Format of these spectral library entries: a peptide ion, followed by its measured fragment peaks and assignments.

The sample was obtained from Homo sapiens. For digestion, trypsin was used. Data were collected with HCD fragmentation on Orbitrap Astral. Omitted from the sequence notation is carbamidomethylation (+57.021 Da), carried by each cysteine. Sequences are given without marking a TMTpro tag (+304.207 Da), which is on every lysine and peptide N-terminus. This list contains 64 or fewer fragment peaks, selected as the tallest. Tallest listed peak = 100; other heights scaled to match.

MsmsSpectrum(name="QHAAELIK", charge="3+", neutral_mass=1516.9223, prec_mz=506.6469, mzs=np.array([110.071, 120.081, 143.080, 158.093, 175.118, 179.170, 199.181, 209.102, 230.169, 263.159, 271.168, 271.671, 272.123, 285.168, 285.669, 305.213, 307.190, 314.171, 314.197, 321.187, 323.225, 328.198, 342.708, 356.705, 390.210, 405.276, 407.231, 419.909, 420.729, 421.228, 432.273, 433.271, 450.312, 451.318, 477.768, 478.334, 487.999, 496.805, 502.689, 504.312, 518.329, 520.318, 542.343, 564.402, 568.358, 570.332, 593.671, 616.303, 641.369, 649.978, 655.383, 667.526, 667.879, 668.002, 677.485, 681.881, 743.839, 788.525, 806.536, 841.445, 850.465, 852.499, 877.563, 954.526]), intensities=np.array([72, 8, 4, 6, 8, 5, 4, 5, 8, 4, 4, 43, 8, 7, 100, 11, 10, 5, 6, 85, 7, 7, 4, 24, 4, 6, 17, 5, 5, 65, 4, 71, 5, 75, 13, 4, 5, 4, 8, 13, 13, 4, 6, 36, 5, 19, 4, 20, 9, 5, 8, 4, 4, 5, 11, 5, 5, 5, 13, 5, 10, 4, 14, 5]), ion=["H immonium", "", "int AA", "", "", "", "", "int HA", "", "", "", "", "int AAE", "", "b2^2", "whole tag", "", "int AEL", "", "b3^2", "", "", "", "b4^2", "", "a1", "", "", "", "b5^2", "", "b1", "", "y1", "b6^2", "", "", "", "", "", "", "", "", "y2", "", "b2", "", "", "b3", "", "", "", "", "", "y3", "", "", "", "y4", "b5", "", "", "y5", "b6"])
Confidence: almost certain

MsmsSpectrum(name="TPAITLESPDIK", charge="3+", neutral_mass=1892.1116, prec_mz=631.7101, mzs=np.array([110.071, 120.080, 159.092, 167.084, 168.174, 169.172, 185.091, 201.124, 213.088, 215.138, 229.099, 230.170, 243.133, 252.160, 274.158, 288.202, 290.183, 294.150, 300.118, 305.213, 326.175, 344.222, 388.215, 388.290, 388.743, 406.263, 413.202, 418.301, 442.278, 451.319, 518.334, 532.343, 546.359, 563.399, 564.407, 573.346, 574.349, 580.366, 601.675, 634.373, 639.355, 655.362, 659.827, 679.436, 687.436, 704.839, 704.890, 714.409, 715.433, 744.409, 763.420, 770.469, 776.480, 777.496, 783.434, 788.481, 845.994, 848.977, 857.746, 859.483, 863.518, 929.525, 978.250, 1030.604]), intensities=np.array([21, 100, 16, 12, 19, 12, 16, 13, 22, 13, 15, 23, 28, 13, 16, 32, 15, 15, 13, 44, 13, 22, 14, 12, 40, 84, 20, 13, 27, 82, 14, 33, 18, 19, 43, 13, 87, 15, 18, 30, 18, 15, 20, 26, 44, 12, 13, 14, 14, 36, 15, 36, 48, 13, 17, 43, 17, 15, 18, 14, 23, 26, 17, 17]), ion=["", "", "", "", "", "", "", "", "", "", "", "", "", "", "", "", "", "", "int SPD", "whole tag", "", "", "", "", "y4^2", "b1", "int SPDI", "", "", "y1", "", "", "a3", "", "y2", "", "b3", "", "", "", "", "", "", "y3", "b4", "", "", "", "", "", "", "b5-H2O", "y4", "", "", "b5", "", "", "", "", "y5", "", "", "b7"])
Confidence: almost certain

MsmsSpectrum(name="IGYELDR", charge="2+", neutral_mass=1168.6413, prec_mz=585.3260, mzs=np.array([110.071, 112.087, 113.071, 116.070, 136.075, 155.082, 158.056, 158.092, 175.118, 221.091, 230.169, 233.180, 273.120, 285.676, 300.159, 305.213, 350.135, 368.193, 386.202, 390.301, 403.230, 418.299, 421.240, 456.246, 471.731, 473.282, 475.320, 531.269, 543.247, 564.312, 570.335, 576.319, 583.289, 587.347, 605.357, 607.284, 638.385, 693.151, 693.388, 701.288, 752.355, 767.424, 805.398, 822.072, 852.430, 880.513, 919.447, 939.509, 943.457, 979.972, 991.503, 992.486, 995.529, 996.504, 997.506, 1007.511, 1008.510, 1009.509, 1011.517, 1012.521, 1013.520, 1015.523, 1041.519, 1248.676]), intensities=np.array([14, 11, 5, 7, 20, 4, 5, 6, 100, 6, 7, 7, 6, 6, 3, 10, 4, 3, 7, 8, 19, 10, 4, 3, 9, 3, 8, 3, 4, 3, 5, 8, 3, 4, 4, 3, 8, 5, 11, 4, 7, 18, 10, 3, 5, 4, 5, 4, 4, 5, 3, 6, 6, 6, 9, 15, 31, 48, 9, 29, 39, 19, 4, 4]), ion=["", "R-NH3 immonium", "", "", "Y immonium", "", "", "y1-NH3", "y1", "", "", "", "y2-NH3", "", "", "whole tag", "int GYE", "", "y3-NH3", "a1", "y3", "b1", "", "", "", "", "b2", "", "", "", "", "precursor-H2O^2", "", "", "", "", "b3", "", "", "", "y6", "b4", "", "", "", "b5", "", "", "", "", "", "", "b6", "", "", "", "", "", "", "", "", "", "", ""])
Confidence: almost certain

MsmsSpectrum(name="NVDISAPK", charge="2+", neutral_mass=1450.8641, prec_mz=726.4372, mzs=np.array([110.071, 173.150, 230.170, 232.176, 233.180, 305.213, 305.699, 315.202, 323.145, 388.285, 392.709, 419.255, 451.319, 459.274, 461.301, 497.217, 501.233, 503.810, 518.326, 543.252, 546.357, 547.349, 548.369, 549.380, 569.285, 594.300, 600.424, 604.401, 612.337, 619.410, 633.354, 636.851, 645.354, 646.407, 646.819, 652.554, 653.384, 669.414, 677.024, 681.852, 706.443, 707.033, 709.417, 717.928, 720.032, 746.432, 774.465, 833.468, 869.996, 870.087, 877.978, 886.495, 899.456, 902.526, 904.502, 930.792, 961.970, 987.533, 1001.590, 1181.075, 1290.771, 1291.163, 1294.580, 1297.590]), intensities=np.array([23, 11, 29, 10, 26, 30, 10, 6, 7, 14, 7, 19, 60, 11, 7, 8, 7, 8, 15, 20, 8, 7, 100, 11, 10, 9, 14, 7, 10, 9, 59, 10, 8, 18, 12, 15, 8, 22, 10, 12, 32, 14, 10, 13, 7, 21, 8, 26, 11, 11, 8, 22, 10, 21, 23, 9, 7, 7, 14, 8, 11, 7, 7, 7]), ion=["", "", "", "", "", "whole tag", "", "", "", "", "", "b1", "y1", "y6-NH3^2", "", "", "", "", "b2", "", "", "", "y2", "", "", "", "", "", "", "y3", "b3", "", "", "", "", "", "", "", "", "", "y4", "", "", "precursor-NH3^2", "", "b4", "", "b5", "", "", "", "b6-H2O", "", "", "b6", "", "", "", "", "", "", "", "", ""])
Confidence: almost certain